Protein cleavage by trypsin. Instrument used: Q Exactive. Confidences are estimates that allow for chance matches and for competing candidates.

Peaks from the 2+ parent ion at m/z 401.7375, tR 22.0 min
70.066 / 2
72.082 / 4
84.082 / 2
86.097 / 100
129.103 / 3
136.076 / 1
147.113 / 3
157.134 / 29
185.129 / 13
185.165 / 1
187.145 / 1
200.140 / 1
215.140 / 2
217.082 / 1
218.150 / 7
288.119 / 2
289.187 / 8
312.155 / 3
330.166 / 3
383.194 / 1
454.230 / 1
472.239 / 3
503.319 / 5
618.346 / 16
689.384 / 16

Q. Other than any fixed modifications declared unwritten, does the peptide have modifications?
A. No modification to report.

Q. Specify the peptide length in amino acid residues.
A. Its length is 8 residues.

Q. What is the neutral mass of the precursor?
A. 801.460 Da, calculated as (m/z − 1.00728) × 2.

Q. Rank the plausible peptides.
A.
- LADTLAAK	99%

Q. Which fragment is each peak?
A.
84.082: K-NH3 immonium
86.097: L/I immonium
129.103: y1-H2O
147.113: y1
157.134: a2
185.129: b2
187.145: internal-TL-CO
200.140: y2-H2O
215.140: internal-TL
217.082: internal-DT
218.150: y2
288.119: internal-ADT
289.187: y3
312.155: internal-DTL-H2O
330.166: internal-DTL
383.194: b4-H2O
503.319: y5
618.346: y6
689.384: y7

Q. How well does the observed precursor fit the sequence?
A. Error in ppm: +1.0 (calculated m/z 401.7371).

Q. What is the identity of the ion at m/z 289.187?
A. That's y3 at m/z 289.187, in other words the last 3 residues (AAK), charge 1+.

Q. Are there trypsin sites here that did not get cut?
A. Zero missed sites.

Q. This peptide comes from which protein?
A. ATP synthase subunit delta (atpH, A1B8N7), residues 134 to 141.